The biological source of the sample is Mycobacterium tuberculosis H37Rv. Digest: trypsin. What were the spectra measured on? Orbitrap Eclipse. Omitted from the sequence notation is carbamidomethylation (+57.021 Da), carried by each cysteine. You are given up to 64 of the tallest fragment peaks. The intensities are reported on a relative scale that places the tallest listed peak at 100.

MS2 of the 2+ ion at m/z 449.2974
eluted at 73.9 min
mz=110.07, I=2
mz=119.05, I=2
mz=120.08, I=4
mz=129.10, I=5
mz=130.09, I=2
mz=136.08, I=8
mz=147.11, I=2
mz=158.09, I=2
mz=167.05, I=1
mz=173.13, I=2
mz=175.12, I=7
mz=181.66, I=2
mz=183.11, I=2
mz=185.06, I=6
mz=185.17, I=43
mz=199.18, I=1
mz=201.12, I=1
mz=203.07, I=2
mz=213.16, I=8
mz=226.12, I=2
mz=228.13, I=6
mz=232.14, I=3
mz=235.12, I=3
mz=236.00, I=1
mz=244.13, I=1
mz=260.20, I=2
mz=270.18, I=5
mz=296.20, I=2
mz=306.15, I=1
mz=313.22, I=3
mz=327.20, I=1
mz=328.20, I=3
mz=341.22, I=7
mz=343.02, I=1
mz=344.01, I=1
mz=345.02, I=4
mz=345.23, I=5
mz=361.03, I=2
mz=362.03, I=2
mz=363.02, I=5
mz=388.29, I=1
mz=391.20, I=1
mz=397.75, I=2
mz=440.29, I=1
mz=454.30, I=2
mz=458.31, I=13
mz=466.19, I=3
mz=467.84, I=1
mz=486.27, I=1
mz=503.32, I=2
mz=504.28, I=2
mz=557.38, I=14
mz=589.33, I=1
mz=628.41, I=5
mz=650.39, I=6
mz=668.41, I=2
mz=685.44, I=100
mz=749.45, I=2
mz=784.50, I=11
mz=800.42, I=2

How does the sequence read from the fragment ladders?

Neutral mass 896.580 Da (precursor m/z 449.2974, 2+).

y ions: C-terminus first, starting mass water plus a proton (19.018):
y1 175.12: +156.10 = R
y2 232.14: +57.02 = G
y3 345.23: +113.09 = L/I
y4 458.31: +113.08 = L/I
y5 557.38: +99.07 = V
y6 628.41: +71.03 = A
y7 685.44: +57.03 = G
y8 784.50: +99.06 = V
Last y -> MH+ (whole peptide): 113.09 = L/I

b ions in order from the N-terminus, measured from a proton (1.007):
b2 213.16: +212.15 = tentatively L/I + V, order unknown
b3 270.18: +57.02 = G
b4 341.22: +71.04 = A
b5 440.29: +99.07 = V

Match: LVGAVLIGR, calculated mass 896.581 Da. Caveat: nothing in these steps tells L from I.

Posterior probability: 99%
Explained peaks:
y7 685.44
a2 185.17
y5 557.38
y4 458.31
y8 784.50
b2 213.16
b4 341.22
y1 175.12
VGA internal 228.13
y3 345.23
b3 270.18
y6 628.41
a4 313.22
y2 232.14
y3-17 328.20
y1-17 158.09
y7-17 668.41
VGAV internal 327.20
b5 440.29